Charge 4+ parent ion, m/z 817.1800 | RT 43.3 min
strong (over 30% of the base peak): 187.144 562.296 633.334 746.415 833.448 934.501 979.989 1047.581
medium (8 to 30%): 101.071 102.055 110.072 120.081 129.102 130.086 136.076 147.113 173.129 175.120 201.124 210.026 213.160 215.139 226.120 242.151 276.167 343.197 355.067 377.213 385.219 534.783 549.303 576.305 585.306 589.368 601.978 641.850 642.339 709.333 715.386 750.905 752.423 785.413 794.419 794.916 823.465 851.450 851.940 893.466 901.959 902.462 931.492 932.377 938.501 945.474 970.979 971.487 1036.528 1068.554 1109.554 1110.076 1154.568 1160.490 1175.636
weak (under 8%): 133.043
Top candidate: RLDKFAAEHTIFASNTSSLQITSIANATTR selected as M+1 (0.90)
Chemical formula: C141H230N42O47 | Monoisotopic mass: 3263.6899 Da | Matched intensity: 73% | Bonds covered: 21 of 29 | Protein match: Hydroxyacyl-coenzyme A dehydrogenase, mitochondrial (HADH, Q16836) | Position in protein: 133-162 | Organism: Homo sapiens
What each peak is:
- 934.501: y9
- 633.334: y6
- 833.448: y8
- 562.296: y5
- 979.989: b18-H2O 2+
- 1047.581: y10
- 187.144: internal TI-CO
- 746.415: y7
- 110.072: imm H
- 120.081: imm F
- 201.124: internal SL
- 750.905: b13 2+
- 641.850: b11 2+
- 175.120: y1
- 101.071: imm Q
- 1175.636: y11
- 851.450: b15 2+
- 715.386: b12 2+
- 585.306: b10 2+
- 242.151: internal LQ
- 173.129: internal SL-CO
- 785.413: b14-H2O 2+
- 794.916: b14 2+ 13C
- 534.783: b9 2+
- 794.419: b14 2+
- 902.462: b16 2+ 13C
- 215.139: internal TI
- 385.219: b3
- 576.305: b10-H2O 2+
- 1109.554: b20 2+
- 1068.554: b9
- 276.167: y2
- 1036.528: b19-H2O 2+
- 102.055: imm E
- 343.197: internal QIT
- 901.959: b16 2+
- 931.492: b8
- 377.213: y3
- 945.474: b17 2+
- 893.466: b16-NH3 2+

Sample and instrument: The biological source of the sample is Homo sapiens. Recorded for this sample: material: ejaculated spermatozoa. Cleaved with trypsin. Tandem mass spectra were obtained by HCD.